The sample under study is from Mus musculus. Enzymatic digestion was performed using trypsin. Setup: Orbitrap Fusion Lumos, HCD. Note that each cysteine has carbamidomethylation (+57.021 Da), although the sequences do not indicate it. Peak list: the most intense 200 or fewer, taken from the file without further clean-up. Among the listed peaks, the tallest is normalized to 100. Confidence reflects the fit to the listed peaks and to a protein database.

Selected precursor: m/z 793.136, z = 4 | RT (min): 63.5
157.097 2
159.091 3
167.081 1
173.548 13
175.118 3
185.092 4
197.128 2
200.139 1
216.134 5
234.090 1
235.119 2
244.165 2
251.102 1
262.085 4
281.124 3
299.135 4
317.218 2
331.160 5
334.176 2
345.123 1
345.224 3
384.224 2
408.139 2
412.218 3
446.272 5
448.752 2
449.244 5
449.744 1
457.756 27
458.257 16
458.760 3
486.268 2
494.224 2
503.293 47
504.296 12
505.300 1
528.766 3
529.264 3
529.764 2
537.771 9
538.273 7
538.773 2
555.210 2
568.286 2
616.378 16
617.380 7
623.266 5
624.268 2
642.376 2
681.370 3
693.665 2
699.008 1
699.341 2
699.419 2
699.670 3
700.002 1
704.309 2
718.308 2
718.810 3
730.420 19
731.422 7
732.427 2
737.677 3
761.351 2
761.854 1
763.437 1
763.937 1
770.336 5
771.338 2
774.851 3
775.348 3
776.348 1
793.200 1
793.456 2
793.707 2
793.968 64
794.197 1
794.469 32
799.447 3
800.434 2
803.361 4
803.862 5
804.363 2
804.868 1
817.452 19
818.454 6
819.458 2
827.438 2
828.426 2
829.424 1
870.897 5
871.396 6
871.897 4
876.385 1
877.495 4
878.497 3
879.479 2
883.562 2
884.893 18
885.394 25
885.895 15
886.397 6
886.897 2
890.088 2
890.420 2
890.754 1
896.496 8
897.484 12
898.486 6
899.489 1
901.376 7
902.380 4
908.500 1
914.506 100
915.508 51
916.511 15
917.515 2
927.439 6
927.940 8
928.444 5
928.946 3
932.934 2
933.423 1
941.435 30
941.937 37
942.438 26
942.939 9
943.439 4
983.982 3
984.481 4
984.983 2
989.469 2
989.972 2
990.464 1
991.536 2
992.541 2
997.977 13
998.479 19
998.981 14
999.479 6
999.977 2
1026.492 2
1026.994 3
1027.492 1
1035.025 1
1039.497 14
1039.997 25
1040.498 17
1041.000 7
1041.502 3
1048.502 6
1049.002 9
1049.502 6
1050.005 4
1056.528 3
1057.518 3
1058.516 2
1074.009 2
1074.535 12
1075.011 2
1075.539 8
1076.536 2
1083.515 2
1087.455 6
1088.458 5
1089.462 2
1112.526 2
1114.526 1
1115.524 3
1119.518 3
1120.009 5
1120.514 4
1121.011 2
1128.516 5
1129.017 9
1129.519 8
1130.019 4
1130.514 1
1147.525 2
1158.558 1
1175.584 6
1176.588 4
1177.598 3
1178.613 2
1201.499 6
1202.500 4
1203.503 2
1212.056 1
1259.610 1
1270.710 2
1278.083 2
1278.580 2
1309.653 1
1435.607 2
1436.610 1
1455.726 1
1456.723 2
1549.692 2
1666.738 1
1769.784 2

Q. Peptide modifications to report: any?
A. Yes, it has deamidation on N3.

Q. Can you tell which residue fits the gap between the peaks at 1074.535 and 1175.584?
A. That is a gap of 101.049, so it matches threonine (T) (residue mass 101.048).

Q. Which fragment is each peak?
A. 175.118 is y1 +R, 345.224 is y3 +GL, 446.272 is y4 +T, 503.293 is y5 +G, 616.378 is y6 +L, 730.420 is y7 +N, 817.452 is y8 +S, 914.506 is y9 +P, 457.756 is y9++, 1074.535 is y10 +C, 537.771 is y10++, 1175.584 is y11 +T, 216.134 is b2 +SK, 331.160 is b3 +N(+0.98), 494.224 is b4 +Y, 623.266 is b5 +E, 770.336 is b6 +F, 901.376 is b7 +M, 1087.455 is b8 +W, 1201.499 is b9 +N, 1435.607 is b11 +PH, 718.308 is b11++, 774.851 is b12++ +L, 803.361 is b13++ +G, 884.893 is b14++ +Y, 941.435 is b15++ +I, 997.977 is b16++ +L, 1048.502 is b17++ +T, 699.341 is b17+++, 1128.516 is b18++ +C, 486.268 is y5-NH3, 799.447 is y8-H2O, 896.496 is y9-H2O, 897.484 is y9-NH3, 448.752 is y9-H2O++, 449.244 is y9-NH3++, 1056.528 is y10-H2O, 1057.518 is y10-NH3, 528.766 is y10-H2O++, 1158.558 is y11-NH3, 876.385 is b14-NH3++, 989.469 is b16-NH3++, 1039.497 is b17-H2O++, 1119.518 is b18-H2O++, 1120.009 is b18-NH3++, 157.097 is PS-CO internal, 167.081 is PS-H2O internal, 185.092 is PS internal, 234.090 is TC-CO internal, 235.119 is PH internal, 262.085 is TC internal, 281.124 is PSN-H2O internal, 299.135 is PSN internal, 334.176 is LGY internal, 345.123 is CPS internal, 408.139 is N(+0.98)YE internal, 412.218 is PSNL internal, 555.210 is N(+0.98)YEF internal, 568.286 is PHLGY internal, 681.370 is PHLGYI internal, 159.091 is immonium W, 449.744 is y9-NH3++ M+1, 458.257 is y9++ M+1, 458.760 is y9++ M+2, 504.296 is y5 M+1, 505.300 is y5 M+2, 529.264 is y10-H2O++ M+1, 529.764 is y10-H2O++ M+2, 538.273 is y10++ M+1, 538.773 is y10++ M+2, 617.380 is y6 M+1, 624.268 is b5 M+1, 699.670 is b17+++ M+1, 700.002 is b17+++ M+2, 731.422 is y7 M+1, 732.427 is y7 M+2, 771.338 is b6 M+1, 775.348 is b12++ M+1, 803.862 is b13++ M+1, 804.363 is b13++ M+2, 804.868 is b13++ M+3, 818.454 is y8 M+1, 819.458 is y8 M+2, 885.394 is b14++ M+1, 885.895 is b14++ M+2, 886.397 is b14++ M+3, 898.486 is y9-NH3 M+1, 899.489 is y9-NH3 M+2, 902.380 is b7 M+1, 915.508 is y9 M+1, 916.511 is y9 M+2, 917.515 is y9 M+3, 941.937 is b15++ M+1, 942.438 is b15++ M+2, 942.939 is b15++ M+3, 989.972 is b16-NH3++ M+1, 998.479 is b16++ M+1, 998.981 is b16++ M+2, 999.479 is b16++ M+3, 1039.997 is b17-H2O++ M+1, 1040.498 is b17-H2O++ M+2, 1041.000 is b17-H2O++ M+3, 1049.002 is b17++ M+1, 1049.502 is b17++ M+2, 1050.005 is b17++ M+3, 1058.516 is y10-NH3 M+1, 1075.539 is y10 M+1, 1076.536 is y10 M+2, 1088.458 is b8 M+1, 1089.462 is b8 M+2, 1120.514 is b18-NH3++ M+1, 1121.011 is b18-NH3++ M+2, 1129.017 is b18++ M+1, 1129.519 is b18++ M+2, 1130.019 is b18++ M+3, 1176.588 is y11 M+1, 1177.598 is y11 M+2, 1202.500 is b9 M+1, 1203.503 is b9 M+2, 1436.610 is b11 M+1

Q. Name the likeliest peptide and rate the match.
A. SKN(+0.98)YEFMWNPHLGYILTCPSNLGTGLR
Probability correct: 99%
Also possible: none